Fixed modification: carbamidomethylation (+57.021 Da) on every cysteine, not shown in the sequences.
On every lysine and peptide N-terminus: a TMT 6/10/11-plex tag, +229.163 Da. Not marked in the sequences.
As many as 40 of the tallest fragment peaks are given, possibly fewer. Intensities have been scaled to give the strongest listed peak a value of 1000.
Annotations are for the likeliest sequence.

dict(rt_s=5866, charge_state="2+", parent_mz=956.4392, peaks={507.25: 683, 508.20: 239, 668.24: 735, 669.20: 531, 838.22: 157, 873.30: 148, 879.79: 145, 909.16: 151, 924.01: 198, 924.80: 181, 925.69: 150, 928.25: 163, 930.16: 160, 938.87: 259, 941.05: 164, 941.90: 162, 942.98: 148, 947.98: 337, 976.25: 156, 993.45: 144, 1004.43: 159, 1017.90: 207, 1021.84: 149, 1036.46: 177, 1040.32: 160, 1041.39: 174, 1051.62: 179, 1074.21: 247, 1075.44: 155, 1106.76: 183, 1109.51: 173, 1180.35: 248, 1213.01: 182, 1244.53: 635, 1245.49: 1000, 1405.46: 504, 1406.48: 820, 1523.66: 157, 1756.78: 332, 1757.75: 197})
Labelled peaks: y2+ +MK = 507.25 | y5+ +SED = 838.22 | y7+ +MA = 1040.32 | y9+ +GF = 1244.53 | b3+ +CYD = 668.24 | b10+ = 1405.46 | y2+ iso1 = 508.20
Best match: CYDGFMASEDMK (confidence 0.70)
Neutral mass: 1910.864 Da

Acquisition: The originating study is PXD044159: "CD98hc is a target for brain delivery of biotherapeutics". The biological material was derived from Homo sapiens. For digestion, trypsin was used. Tandem mass spectra were obtained on Orbitrap Fusion by means of CID fragmentation. Fragment m/z values are accurate only to about 0.5.